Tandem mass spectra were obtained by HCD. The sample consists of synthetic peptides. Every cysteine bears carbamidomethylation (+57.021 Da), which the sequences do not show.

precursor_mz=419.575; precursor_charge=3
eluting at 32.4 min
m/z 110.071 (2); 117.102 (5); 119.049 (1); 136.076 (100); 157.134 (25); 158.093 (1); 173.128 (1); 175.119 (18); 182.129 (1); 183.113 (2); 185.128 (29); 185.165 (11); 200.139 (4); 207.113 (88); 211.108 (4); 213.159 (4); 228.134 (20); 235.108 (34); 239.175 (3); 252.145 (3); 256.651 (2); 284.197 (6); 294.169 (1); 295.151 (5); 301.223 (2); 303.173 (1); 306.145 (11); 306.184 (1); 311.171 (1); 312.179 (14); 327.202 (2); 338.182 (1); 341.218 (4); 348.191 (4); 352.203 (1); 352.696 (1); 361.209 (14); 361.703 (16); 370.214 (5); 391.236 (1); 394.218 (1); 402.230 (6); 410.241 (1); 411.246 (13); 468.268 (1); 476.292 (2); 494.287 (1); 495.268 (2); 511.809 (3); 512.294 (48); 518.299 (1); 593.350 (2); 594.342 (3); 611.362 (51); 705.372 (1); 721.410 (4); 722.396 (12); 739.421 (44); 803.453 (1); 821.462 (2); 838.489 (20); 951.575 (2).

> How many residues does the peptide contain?
The peptide is 11 residues long.

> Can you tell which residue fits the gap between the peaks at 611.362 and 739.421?
Observed 128.059, residue mass 128.059, matched to glutamine (Q).

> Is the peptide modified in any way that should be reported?
Negative.

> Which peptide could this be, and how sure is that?
AYALVQVTVHR
Assignment confidence: 0.99

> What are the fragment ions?
175.119 y1; 312.179 y2; 411.246 y3; 512.294 y4; 256.651 y4++; 611.362 y5; 306.184 y5++; 739.421 y6; 370.214 y6++; 838.489 y7; 951.575 y8; 476.292 y8++; 511.809 y9++; 235.108 b2; 306.145 b3; 518.299 b5; 158.093 y1-NH3; 294.169 y2-H2O; 295.151 y2-NH3; 394.218 y3-NH3; 494.287 y4-H2O; 495.268 y4-NH3; 594.342 y5-NH3; 721.410 y6-H2O; 722.396 y6-NH3; 361.209 y6-H2O++; 361.703 y6-NH3++; 821.462 y7-NH3; 207.113 a2; 157.134 internal AL-CO; 185.128 internal AL; 185.165 internal LV-CO; 200.139 internal VQ-CO; 213.159 internal LV; 228.134 internal VQ; 284.197 internal ALV; 327.202 internal VQV; 338.182 internal TVH; 341.218 internal LVQ; 348.191 internal YAL; 110.071 imm. H; 136.076 imm. Y

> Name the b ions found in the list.
b2, b3 and b5.

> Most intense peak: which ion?
m/z 136.076 = imm. Y; the immonium ion of tyrosine.